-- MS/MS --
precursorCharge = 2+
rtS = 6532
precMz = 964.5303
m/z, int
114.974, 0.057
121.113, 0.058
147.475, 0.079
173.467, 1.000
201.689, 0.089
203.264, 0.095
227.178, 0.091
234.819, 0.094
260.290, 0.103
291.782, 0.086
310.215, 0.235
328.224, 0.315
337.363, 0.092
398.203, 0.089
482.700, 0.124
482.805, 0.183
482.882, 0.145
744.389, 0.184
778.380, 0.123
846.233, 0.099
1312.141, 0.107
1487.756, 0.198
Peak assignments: {"y(6)": 778.380, "y(13)": 1487.756, "y(13)++": 744.389, "b(2)": 227.178, "b(3)": 328.224, "b(3)-H2O": 310.215, "internal-PATQ": 398.203}
Peptide matches:
- IITIPATQLAQC(cm)QLQTK | 90%
Modified residues: carboxymethylation on C12
Molecular formula: C84H146N22O27S
Theoretical neutral mass: 1927.0448 Da
Matched intensity: 34%
Source protein: ETS-related transcription factor Elf-2 (ELF2, Q15723)
Species: Homo sapiens
Stretches of unproven order: P5-Q11, C12-K17

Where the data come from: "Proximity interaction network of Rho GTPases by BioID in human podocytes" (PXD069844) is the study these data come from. organism=Homo sapiens. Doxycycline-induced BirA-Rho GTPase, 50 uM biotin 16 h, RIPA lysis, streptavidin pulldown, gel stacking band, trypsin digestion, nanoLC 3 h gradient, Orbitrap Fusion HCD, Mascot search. Experimental condition: material: immortalized podocytes, streptavidin pulldown; treatment: BioID bait Cdc42; genotype: wild type. Enzymatic digestion was performed using trypsin. MS/MS acquired on Orbitrap Fusion.